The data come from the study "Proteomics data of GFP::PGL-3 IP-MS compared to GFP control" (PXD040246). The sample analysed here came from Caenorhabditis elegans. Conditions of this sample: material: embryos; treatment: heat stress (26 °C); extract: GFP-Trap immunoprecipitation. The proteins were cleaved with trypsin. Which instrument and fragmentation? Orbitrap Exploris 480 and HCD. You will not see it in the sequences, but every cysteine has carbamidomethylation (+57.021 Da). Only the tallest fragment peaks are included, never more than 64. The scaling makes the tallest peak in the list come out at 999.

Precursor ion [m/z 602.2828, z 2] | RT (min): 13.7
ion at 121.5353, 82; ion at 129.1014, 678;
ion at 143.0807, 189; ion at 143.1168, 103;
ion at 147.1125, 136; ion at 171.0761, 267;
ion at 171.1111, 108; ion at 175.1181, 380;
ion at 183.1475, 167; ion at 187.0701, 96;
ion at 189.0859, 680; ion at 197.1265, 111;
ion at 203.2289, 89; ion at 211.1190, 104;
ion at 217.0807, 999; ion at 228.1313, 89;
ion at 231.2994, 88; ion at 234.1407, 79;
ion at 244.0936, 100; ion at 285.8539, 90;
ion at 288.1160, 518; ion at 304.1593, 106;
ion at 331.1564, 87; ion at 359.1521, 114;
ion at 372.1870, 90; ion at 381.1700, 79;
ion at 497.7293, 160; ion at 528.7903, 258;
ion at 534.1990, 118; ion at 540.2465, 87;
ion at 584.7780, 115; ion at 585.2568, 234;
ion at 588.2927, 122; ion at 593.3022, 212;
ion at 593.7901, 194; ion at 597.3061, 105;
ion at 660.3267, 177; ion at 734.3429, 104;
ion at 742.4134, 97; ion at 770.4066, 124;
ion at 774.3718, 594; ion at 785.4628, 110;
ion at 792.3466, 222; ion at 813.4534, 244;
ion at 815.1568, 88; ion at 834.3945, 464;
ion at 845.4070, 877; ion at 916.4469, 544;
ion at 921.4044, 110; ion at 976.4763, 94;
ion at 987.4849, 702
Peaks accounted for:
  175.1181 y1 +R
  304.1593 y2 +E
  660.3267 y5 +NEL
  774.3718 y6 +N
  845.4070 y7 +A
  916.4469 y8 +A
  987.4849 y9 +A
  217.0807 b2 +SE
  288.1160 b3 +A
  359.1521 b4 +A
  189.0859 a2
  143.0807 internal AA
  244.0936 internal NE
First choice: SEAAANNELER
ID confidence: 0.99
Modifications: none | Calculated monoisotopic mass: 1202.5527 Da | Precursor mass error: -1.4 ppm | Intensity explained: 51% | Cleavages seen: 7 of 10 | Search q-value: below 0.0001 | Source protein: Spindle assembly abnormal protein 7 (sas-7, G5EBL8) | Species: Caenorhabditis elegans | Neutral mass: 1202.551 Da | Order not fixed by the main ion series: S1-E2, N7-L9